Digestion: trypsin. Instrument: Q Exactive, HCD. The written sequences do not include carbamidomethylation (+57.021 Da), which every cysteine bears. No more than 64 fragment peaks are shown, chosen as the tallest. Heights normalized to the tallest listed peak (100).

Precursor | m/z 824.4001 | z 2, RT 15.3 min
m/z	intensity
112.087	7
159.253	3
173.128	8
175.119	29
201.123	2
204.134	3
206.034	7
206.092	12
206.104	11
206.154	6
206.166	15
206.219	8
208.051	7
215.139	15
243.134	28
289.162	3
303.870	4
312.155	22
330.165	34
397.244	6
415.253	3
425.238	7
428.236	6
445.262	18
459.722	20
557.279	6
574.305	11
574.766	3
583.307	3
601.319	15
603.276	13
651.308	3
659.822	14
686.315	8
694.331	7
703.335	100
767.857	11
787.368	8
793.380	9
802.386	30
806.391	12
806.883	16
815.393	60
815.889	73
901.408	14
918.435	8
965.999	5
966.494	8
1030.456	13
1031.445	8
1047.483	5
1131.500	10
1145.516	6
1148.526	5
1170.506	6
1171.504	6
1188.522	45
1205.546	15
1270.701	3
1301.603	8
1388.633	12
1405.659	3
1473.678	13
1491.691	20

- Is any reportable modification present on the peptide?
  Affirmative: deamidation on Q2.

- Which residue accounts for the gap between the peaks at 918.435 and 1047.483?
  For a gap of 129.048, the match is glutamate (E), with residue mass 129.043.

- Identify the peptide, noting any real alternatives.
  LQ(deam)SIGTENTEENRR
Confidence in the match: near certain

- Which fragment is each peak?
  {"112.087": "immonium R-NH3", "173.128": "int SI-CO", "175.119": "y1+", "201.123": "int SI", "215.139": "a2+", "243.134": "b2+", "312.155": "b3-H2O+", "330.165": "b3+", "425.238": "b4-H2O+", "428.236": "y3-NH3+", "445.262": "y3+", "459.722": "y7++", "557.279": "y4-NH3+", "574.305": "y4+", "574.766": "y9++", "583.307": "b6-H2O+", "601.319": "b6+", "603.276": "y10++", "651.308": "y11-NH3++", "659.822": "y11++", "686.315": "y5-NH3+", "694.331": "y12-H2O++", "767.857": "y13++", "787.368": "y6-NH3+", "815.393": "p-H2O++", "815.889": "p-NH3++", "901.408": "y7-NH3+", "918.435": "y7+", "1030.456": "y8-NH3+", "1047.483": "y8+", "1131.500": "y9-NH3+", "1148.526": "y9+", "1188.522": "y10-NH3+", "1205.546": "y10+", "1301.603": "y11-NH3+", "1388.633": "y12-NH3+", "1405.659": "y12+", "1473.678": "b13+"}

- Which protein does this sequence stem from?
  Fructose-bisphosphate aldolase A (ALDOA, P04075), residues 44 to 57.